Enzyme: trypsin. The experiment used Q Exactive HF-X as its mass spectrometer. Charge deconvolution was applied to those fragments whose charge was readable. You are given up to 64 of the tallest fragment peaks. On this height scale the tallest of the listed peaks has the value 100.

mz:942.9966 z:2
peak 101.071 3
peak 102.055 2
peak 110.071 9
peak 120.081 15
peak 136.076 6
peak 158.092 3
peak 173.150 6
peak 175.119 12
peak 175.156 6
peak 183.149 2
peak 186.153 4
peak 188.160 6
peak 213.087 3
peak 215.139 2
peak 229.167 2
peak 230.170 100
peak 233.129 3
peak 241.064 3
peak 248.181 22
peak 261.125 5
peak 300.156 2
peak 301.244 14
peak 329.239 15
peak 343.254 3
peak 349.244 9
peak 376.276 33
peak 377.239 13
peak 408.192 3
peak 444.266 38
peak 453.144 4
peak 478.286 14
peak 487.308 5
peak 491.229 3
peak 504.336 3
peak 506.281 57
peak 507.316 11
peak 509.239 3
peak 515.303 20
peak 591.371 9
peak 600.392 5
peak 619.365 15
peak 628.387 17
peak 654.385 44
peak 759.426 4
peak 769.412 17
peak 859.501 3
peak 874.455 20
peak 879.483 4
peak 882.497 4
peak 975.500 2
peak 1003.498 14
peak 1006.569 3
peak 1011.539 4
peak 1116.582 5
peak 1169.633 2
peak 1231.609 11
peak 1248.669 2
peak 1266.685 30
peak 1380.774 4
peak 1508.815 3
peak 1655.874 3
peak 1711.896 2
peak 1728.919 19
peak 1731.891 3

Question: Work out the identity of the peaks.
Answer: 102.06 -> imm(E) | 120.08 -> imm(F) | 230.17 -> intact tag | 300.16 -> int(DAL) | 301.24 -> a1 | 329.24 -> b1 | 376.28 -> y1 | 444.27 -> b2 | 487.31 -> a3 | 507.32 -> y2 | 515.30 -> b3 | 600.39 -> a4 | 628.39 -> b4 | 654.39 -> y3 | 759.43 -> b5 | 769.41 -> y4 | 874.46 -> b6 | 882.50 -> y5 | 975.50 -> a7 | 1003.50 -> b7 | 1011.54 -> y6 | 1116.58 -> b8 | 1231.61 -> b9

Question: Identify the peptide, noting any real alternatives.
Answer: {"[TMT6plex]-VDALMDEIN[Deamidated]FMK[TMT6plex]": "99%"}

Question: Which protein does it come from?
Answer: Keratin, type II cytoskeletal 5 (KRT5, P13647), residues 293 to 304.

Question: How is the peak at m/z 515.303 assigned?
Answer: The peak at m/z 515.303 is the ion b3, which here means the first 3 residues (VDA), charge 1+.